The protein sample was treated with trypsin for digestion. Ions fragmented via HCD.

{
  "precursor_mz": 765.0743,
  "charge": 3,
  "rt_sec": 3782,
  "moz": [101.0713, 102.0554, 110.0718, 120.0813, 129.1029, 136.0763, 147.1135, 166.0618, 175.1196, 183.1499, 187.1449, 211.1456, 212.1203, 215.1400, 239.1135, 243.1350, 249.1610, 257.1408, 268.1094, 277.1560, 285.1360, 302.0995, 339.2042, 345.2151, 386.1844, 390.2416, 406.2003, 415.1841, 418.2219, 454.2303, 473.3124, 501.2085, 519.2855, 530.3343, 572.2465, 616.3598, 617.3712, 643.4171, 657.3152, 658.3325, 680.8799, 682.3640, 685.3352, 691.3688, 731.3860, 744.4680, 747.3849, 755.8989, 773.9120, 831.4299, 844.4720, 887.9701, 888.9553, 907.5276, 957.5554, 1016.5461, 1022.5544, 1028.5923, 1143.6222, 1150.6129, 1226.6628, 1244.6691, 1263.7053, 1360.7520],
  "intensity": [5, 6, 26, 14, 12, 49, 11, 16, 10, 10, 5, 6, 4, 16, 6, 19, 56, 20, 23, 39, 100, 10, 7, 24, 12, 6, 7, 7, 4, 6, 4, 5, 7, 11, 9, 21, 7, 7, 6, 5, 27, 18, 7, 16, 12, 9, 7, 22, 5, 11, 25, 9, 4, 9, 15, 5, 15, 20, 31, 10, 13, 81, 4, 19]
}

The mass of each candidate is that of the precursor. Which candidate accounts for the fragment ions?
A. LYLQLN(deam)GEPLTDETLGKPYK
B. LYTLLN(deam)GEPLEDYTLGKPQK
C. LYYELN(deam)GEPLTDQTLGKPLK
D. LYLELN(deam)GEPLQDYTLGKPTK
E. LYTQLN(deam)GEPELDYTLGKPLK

LYLELN(deam)GEPLQDYTLGKPTK, listed as D. b and y ions matched: 3 for A, 2 for B, 2 for C, 19 for D and 2 for E.

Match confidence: 99%
Matched peaks:
101.0713	imm Q
102.0554	imm E
129.1029	y1-H2O
136.0763	imm Y
147.1135	y1
249.1610	a2
277.1560	b2
302.0995	N(deam)GE internal
339.2042	PLQ internal
345.2151	y3
390.2416	b3
406.2003	YLE internal
415.1841	ELN(deam)G internal
454.2303	PLQD internal
473.3124	y4
519.2855	b4
530.3343	y5
643.4171	y6
680.8799	y12++
744.4680	y7
747.3849	b6
773.9120	y14++
831.4299	y15++
887.9701	y16++
907.5276	y8
1022.5544	y9
1150.6129	y10
1263.7053	y11
1360.7520	y12